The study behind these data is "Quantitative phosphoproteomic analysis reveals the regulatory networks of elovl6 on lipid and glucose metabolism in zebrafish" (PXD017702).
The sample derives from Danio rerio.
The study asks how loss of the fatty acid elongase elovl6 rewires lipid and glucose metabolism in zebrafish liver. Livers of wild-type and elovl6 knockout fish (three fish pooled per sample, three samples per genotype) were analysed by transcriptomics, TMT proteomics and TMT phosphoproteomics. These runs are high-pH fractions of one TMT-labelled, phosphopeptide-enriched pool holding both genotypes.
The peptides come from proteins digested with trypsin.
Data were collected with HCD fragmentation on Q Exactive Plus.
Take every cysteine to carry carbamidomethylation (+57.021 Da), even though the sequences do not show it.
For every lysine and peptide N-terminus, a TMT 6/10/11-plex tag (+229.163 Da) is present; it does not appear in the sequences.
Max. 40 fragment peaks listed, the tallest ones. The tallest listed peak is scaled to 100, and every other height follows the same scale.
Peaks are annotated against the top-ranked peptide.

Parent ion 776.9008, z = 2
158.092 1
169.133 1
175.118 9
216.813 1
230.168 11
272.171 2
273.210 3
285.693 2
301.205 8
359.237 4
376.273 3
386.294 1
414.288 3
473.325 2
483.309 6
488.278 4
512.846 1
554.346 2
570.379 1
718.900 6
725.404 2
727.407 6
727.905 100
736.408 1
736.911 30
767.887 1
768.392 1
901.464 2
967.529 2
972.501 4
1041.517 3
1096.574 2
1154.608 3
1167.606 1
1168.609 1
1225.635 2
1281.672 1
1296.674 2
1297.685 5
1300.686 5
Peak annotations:
- 175.12: y1
- 359.24: y3
- 488.28: y4
- 901.46: y8
- 972.50: y9
- 301.21: b1
- 414.29: b2
- 158.09: y1-17
- 1041.52: y10-98
- 1154.61: y11-98
- 483.31: b3-98
- 554.35: b4-98
- 725.40: b6-98
- 967.53: b8-98
- 1096.57: b9-98
- 1167.61: b10-98
- 273.21: a1
- 386.29: a2
- 727.91: p-98(2+)
- 767.89: p-18(2+)
- 230.17: intact tag
- 768.39: p-18(2+) M+1
- 1168.61: b10-98 M+1
Proposed peptides:
1. ALS(ph)AGNLEEAIR | 0.99
Modifications: phosphorylation on S3
Elemental formula: C60[13C]4H111N17[15N]O24P
Backbone bonds with an ion: 7 of 11
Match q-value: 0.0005
Neutral mass: 1551.787 Da